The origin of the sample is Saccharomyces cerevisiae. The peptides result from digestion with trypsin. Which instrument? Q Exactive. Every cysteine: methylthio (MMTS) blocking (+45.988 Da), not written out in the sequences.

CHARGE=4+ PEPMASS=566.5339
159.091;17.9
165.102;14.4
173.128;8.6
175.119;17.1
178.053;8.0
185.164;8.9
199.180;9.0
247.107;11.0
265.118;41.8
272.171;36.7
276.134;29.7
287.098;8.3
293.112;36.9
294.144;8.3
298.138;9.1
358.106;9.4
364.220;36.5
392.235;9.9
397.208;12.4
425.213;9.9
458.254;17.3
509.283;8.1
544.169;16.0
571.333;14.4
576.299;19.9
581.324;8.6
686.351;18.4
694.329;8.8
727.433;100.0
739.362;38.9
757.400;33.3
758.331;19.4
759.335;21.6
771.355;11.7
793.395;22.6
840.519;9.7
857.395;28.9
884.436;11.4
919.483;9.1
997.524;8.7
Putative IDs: {"YVHYHAILGGGDQIYSDNIK": "90%"}
Mods: none
Elemental formula: C103H151N27O31
Error: -0.2 ppm
Backbone bonds with an ion: 5 of 19
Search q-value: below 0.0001
Order taken from the database: Y1-A6, G9-I14, S16-K20
Peak annotations:
  739.362 y6
  576.299 y5
  771.355 b6
  884.436 b7
  997.524 b8